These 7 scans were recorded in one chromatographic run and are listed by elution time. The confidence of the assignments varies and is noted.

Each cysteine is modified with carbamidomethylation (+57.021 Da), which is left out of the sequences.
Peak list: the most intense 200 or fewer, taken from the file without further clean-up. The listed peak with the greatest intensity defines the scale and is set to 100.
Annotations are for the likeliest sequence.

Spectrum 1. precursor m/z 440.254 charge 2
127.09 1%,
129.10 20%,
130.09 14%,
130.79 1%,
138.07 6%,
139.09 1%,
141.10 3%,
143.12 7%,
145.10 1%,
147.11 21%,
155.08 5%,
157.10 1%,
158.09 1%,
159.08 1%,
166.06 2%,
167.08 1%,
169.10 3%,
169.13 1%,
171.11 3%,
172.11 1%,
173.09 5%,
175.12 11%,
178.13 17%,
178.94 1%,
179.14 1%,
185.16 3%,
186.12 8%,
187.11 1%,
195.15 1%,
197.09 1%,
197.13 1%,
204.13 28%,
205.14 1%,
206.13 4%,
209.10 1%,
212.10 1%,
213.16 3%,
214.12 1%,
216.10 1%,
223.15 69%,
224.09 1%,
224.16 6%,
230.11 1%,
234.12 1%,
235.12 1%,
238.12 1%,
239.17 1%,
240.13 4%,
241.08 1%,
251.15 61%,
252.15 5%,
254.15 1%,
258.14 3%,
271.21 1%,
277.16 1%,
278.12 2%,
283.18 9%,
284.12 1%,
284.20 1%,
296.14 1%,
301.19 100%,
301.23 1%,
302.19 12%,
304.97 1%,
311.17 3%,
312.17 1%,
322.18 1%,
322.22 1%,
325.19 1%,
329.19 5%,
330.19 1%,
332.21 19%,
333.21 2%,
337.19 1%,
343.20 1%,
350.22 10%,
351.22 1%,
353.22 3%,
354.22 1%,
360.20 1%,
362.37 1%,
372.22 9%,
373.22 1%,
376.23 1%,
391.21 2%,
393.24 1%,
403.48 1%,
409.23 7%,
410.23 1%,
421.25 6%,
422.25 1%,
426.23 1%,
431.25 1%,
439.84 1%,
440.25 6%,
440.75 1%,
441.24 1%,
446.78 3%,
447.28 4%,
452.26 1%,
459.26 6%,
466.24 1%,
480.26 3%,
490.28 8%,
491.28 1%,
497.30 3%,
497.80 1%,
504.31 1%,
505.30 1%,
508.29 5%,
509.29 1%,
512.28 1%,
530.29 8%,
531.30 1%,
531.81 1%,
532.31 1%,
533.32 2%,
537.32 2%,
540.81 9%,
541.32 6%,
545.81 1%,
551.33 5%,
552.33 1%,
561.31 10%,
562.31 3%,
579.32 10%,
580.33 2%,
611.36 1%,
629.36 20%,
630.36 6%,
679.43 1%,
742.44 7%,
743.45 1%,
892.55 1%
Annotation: y1 147.11; y2 204.13; y3 301.19; y6 629.36; y7 742.44; b2 251.15; b5 579.32; y1-H2O 129.10; y1-NH3 130.09; y2-H2O 186.12; y2-NH3 187.11; y3-H2O 283.18; b5-H2O 561.31; a2 223.15; a5 551.33; parent-H2O^2 431.25; parent^2 440.25; int. PG-CO 127.09; int. PG 155.08; int. QLSP 426.23; y2 isotope 205.14; a2 isotope 224.16; b2 isotope 252.15; y3 isotope 302.19; parent^2 isotope 440.75; a5 isotope 552.33; b5-H2O isotope 562.31; b5 isotope 580.33; y6 isotope 630.36; y7 isotope 743.45
Best match: HLQLSPGK - speculative, 35%; alternatively other - fair, 65%

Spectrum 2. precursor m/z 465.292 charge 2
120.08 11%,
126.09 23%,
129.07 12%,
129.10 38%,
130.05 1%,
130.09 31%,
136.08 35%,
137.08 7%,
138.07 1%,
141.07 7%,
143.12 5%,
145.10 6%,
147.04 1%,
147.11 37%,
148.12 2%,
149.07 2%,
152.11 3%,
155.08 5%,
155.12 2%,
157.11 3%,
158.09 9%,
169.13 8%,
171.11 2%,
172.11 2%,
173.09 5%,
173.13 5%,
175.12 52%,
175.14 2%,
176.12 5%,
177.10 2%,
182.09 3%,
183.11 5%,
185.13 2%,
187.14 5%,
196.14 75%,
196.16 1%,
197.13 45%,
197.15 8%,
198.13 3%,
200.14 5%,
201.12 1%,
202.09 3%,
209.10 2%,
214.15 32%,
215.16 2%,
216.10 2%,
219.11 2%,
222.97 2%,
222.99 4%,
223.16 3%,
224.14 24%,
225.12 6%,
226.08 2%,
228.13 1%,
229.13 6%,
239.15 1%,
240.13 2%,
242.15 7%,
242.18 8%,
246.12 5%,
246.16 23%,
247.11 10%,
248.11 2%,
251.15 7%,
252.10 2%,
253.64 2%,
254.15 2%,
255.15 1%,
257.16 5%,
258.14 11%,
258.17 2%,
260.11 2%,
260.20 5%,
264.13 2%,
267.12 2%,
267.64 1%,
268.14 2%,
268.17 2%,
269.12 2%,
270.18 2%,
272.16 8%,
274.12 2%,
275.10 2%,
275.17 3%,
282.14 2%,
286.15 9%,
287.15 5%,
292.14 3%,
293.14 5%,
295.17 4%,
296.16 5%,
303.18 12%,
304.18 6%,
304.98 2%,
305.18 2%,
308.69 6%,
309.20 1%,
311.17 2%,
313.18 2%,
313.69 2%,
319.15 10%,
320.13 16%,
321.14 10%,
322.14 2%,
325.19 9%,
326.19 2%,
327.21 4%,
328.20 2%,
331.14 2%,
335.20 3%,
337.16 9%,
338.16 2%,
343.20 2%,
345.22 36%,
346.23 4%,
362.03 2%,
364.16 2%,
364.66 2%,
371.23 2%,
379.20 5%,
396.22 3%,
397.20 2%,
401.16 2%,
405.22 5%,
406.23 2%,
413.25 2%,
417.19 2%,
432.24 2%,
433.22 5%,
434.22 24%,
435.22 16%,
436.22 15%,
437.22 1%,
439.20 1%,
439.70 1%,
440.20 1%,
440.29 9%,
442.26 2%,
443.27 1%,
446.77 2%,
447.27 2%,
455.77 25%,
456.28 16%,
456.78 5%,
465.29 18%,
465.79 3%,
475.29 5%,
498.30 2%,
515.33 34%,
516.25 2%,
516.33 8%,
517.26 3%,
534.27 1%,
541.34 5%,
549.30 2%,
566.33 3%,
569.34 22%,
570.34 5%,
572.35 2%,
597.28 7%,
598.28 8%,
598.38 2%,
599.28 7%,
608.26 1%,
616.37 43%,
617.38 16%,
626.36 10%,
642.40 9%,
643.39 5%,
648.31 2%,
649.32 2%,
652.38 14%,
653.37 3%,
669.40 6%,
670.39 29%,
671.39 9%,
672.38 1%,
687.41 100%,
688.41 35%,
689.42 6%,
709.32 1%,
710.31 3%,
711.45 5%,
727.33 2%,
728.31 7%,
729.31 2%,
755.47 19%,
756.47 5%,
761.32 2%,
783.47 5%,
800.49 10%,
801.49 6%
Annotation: y1 147.11; y2 260.20; b3 327.21; b4 440.29; b5 569.34; b6 670.39; b7 783.47; y1-H2O 129.10; y1-NH3 130.09; y2-H2O 242.18; b6-H2O 652.38; b6-NH3 653.37; a5 541.34; a7 755.47; parent^2 465.29; y1 isotope 148.12; parent^2 isotope 465.79; b5 isotope 570.34; b6 isotope 671.39; a7 isotope 756.47
Best match: RAVLETIK - fair, 75%; alternatively other - speculative, 25%

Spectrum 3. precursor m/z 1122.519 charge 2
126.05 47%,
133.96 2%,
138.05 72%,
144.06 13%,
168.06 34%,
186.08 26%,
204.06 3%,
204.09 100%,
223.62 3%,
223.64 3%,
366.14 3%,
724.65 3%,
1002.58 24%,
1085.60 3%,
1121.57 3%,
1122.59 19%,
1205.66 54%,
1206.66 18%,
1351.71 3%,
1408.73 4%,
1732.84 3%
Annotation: nothing assigned
Best match: no confident match

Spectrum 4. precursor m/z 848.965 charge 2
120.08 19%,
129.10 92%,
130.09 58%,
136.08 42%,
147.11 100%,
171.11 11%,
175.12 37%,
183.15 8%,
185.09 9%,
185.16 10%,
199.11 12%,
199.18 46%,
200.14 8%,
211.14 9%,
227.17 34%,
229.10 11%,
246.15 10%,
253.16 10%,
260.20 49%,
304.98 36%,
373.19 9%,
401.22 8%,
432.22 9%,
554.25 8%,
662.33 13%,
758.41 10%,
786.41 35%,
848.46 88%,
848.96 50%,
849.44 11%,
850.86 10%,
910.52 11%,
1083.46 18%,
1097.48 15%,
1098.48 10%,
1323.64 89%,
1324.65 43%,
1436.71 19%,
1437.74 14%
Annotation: nothing assigned
Best match: none found

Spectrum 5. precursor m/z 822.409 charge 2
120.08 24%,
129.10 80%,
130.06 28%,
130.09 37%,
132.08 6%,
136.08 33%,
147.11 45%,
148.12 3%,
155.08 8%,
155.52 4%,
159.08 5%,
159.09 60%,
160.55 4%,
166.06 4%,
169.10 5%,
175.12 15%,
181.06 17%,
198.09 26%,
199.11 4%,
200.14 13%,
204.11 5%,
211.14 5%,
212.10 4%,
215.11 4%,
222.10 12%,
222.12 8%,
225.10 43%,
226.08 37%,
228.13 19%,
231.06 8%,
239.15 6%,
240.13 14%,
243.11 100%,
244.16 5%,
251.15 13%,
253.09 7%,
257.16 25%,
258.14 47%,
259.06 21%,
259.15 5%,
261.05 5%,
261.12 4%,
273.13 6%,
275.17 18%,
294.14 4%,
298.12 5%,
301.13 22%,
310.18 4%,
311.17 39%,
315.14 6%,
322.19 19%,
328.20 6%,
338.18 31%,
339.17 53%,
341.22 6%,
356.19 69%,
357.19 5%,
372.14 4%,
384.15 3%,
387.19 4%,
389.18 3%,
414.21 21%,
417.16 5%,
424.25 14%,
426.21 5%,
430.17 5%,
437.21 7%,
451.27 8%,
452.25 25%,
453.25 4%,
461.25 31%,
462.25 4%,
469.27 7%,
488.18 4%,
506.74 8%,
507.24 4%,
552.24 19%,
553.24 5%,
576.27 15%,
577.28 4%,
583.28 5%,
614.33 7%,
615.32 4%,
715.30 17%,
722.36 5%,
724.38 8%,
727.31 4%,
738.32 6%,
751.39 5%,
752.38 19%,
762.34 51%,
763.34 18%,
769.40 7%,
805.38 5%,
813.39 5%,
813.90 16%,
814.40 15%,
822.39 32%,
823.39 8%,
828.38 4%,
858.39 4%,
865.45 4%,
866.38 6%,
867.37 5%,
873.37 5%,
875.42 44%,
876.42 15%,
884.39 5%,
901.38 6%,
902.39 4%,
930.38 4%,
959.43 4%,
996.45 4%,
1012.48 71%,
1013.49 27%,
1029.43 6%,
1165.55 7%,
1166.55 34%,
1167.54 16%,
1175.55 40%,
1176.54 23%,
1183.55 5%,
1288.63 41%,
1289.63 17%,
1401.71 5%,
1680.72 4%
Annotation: y1 147.11; y2 275.17; y3 461.25; y4 576.27; y6 762.34; y7 875.42; y8 1012.48; y8^2 506.74; y9 1175.55; y10 1288.63; y11 1401.71; b2 243.11; b3 356.19; b4 469.27; b6 769.40; b10 1183.55; y1-H2O 129.10; y1-NH3 130.09; y2-H2O 257.16; y2-NH3 258.14; y7-NH3 858.39; b2-H2O 225.10; b2-NH3 226.08; b3-H2O 338.18; b3-NH3 339.17; b4-H2O 451.27; b4-NH3 452.25; b5-H2O 614.33; b5-NH3 615.32; b6-H2O 751.39; b6-NH3 752.38; b7-NH3 865.45; b10-H2O 1165.55; b10-NH3 1166.55; b10-H2O^2 583.28; a2 215.11; a3 328.20; parent-H2O^2 813.39; parent-NH3^2 813.90; int. NI-CO 200.14; int. NI 228.13; int. HL 251.15; int. YH-CO 273.13; int. YH 301.13; int. WQ 315.14; int. NIL 341.22; int. LYH 414.21; int. HLGE 437.21; int. GEDW 488.18; Y immonium 136.08; W immonium 159.09; y1 isotope 148.12; y2-NH3 isotope 259.15; b3 isotope 357.19; b4-NH3 isotope 453.25; y3 isotope 462.25; y8^2 isotope 507.24; y4 isotope 577.28; y6 isotope 763.34; y7 isotope 876.42; y8 isotope 1013.49; y9 isotope 1176.54; y10 isotope 1289.63
Best match: QNILYHLGEDWQK - firm, 99%
Modifications: none
Backbone bonds with an ion: 10 of 12

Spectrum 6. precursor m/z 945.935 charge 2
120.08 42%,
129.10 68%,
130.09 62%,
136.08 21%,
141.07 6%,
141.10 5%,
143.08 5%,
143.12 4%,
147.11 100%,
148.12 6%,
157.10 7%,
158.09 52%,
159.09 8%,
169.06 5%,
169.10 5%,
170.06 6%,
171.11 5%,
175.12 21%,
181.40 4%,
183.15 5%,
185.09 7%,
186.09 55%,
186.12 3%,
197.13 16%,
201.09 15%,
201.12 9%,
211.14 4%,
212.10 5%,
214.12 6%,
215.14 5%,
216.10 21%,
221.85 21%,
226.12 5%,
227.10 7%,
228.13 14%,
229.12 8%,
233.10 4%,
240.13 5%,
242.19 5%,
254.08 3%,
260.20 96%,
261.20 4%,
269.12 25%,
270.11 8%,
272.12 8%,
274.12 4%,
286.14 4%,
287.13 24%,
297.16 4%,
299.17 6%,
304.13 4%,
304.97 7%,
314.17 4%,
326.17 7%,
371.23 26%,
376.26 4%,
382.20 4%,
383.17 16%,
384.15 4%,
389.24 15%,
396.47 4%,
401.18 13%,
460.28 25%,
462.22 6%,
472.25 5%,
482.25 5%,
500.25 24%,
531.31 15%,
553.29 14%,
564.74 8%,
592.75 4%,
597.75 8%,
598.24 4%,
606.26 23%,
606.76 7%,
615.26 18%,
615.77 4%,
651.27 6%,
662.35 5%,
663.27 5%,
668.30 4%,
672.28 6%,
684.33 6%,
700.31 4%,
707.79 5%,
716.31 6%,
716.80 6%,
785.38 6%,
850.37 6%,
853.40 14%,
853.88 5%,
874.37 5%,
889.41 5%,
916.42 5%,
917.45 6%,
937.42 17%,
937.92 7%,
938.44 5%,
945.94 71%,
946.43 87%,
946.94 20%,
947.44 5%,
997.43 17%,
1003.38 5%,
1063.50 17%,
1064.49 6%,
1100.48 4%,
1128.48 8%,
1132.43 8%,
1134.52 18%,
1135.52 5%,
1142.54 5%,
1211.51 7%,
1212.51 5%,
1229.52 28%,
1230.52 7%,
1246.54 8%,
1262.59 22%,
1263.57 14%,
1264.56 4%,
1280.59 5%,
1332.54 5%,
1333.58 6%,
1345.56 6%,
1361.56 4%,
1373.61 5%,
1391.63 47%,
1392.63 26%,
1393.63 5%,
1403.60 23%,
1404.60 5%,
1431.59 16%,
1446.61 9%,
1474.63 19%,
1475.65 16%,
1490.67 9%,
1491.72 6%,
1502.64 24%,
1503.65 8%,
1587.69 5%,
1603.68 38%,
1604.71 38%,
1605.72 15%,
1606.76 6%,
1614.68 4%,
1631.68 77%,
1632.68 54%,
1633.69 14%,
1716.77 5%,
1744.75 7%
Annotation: nothing assigned
Best match: no confident match

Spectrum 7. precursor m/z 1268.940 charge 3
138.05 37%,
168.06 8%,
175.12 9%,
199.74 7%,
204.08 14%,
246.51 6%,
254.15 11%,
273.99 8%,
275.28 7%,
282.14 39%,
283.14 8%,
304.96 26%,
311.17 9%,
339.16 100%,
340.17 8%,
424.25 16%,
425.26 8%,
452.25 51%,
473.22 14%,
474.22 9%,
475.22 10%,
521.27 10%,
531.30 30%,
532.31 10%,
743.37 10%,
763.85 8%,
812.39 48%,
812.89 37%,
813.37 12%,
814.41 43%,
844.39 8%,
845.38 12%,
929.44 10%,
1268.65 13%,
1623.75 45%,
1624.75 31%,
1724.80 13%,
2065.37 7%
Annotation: nothing assigned
Best match: not identified

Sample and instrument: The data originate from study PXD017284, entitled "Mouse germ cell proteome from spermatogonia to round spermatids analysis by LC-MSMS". Sample species: Mus musculus. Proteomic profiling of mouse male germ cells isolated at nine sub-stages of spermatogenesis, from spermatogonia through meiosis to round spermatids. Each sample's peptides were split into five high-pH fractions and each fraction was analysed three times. Recorded for this sample: material: male germ cells; fraction: fraction 3. Peptides were produced with trypsin as the protease. Which instrument and fragmentation? Q Exactive HF and HCD.